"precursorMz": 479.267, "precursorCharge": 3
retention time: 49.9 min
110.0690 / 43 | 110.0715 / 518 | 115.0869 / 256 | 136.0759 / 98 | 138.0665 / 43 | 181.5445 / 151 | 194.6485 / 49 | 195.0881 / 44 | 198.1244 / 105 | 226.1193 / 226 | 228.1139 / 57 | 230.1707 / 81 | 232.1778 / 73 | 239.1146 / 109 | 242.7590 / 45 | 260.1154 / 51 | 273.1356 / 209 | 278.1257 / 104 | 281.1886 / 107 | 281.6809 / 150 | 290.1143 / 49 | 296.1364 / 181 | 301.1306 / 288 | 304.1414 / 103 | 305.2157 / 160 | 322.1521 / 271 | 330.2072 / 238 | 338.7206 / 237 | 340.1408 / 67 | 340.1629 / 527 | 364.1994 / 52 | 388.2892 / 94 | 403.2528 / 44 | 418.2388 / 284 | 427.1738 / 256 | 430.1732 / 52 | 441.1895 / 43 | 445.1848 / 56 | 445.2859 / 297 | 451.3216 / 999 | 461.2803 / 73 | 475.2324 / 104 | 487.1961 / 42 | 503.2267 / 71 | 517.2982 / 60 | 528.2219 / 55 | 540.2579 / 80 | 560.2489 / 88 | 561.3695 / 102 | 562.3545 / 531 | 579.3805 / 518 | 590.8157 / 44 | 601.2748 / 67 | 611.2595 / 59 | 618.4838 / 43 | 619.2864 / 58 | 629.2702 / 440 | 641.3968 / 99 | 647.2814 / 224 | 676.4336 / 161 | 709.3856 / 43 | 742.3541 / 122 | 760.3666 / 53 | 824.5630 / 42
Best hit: TTHYGSLPQK[+304.2071]
ID confidence: almost certain, 99%
Modified residues: a TMTpro tag on K10; Chemical formula: C58[13C]7H103N15[15N]2O19; Share of listed intensity explained: 67%; Backbone bonds with an ion: 7 of 9; Precursor neutral mass: 1434.779 Da
Fragment assignments:
451.3216,y1+
579.3805,y2+
676.4336,y3+
338.7206,y3++
340.1629,b3+
503.2267,b4+
560.2489,b5+
647.2814,b6+
760.3666,b7+
561.3695,y2-H2O+
562.3545,y2-NH3+
281.6809,y2-NH3++
330.2072,y3-NH3++
322.1521,b3-H2O+
629.2702,b6-H2O+
742.3541,b7-H2O+
475.2324,a4+
619.2864,a6+
198.1244,internal PQ-CO
226.1193,internal PQ
239.1146,internal TH
273.1356,internal HY-CO
301.1306,internal HY
445.1848,internal HYGS
110.0715,imm(H)
136.0759,imm(Y)
305.2157,whole tag

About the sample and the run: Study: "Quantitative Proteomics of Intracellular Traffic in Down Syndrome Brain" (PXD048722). The sample material stems from Mus musculus. Sample conditions: strain: Ts65Dn x B6C3F1 offspring; material: cerebral cortex synaptic fraction; extract: Triton-insoluble synaptic fraction. Digestion of the proteins employed trypsin. Data were collected on Orbitrap Fusion.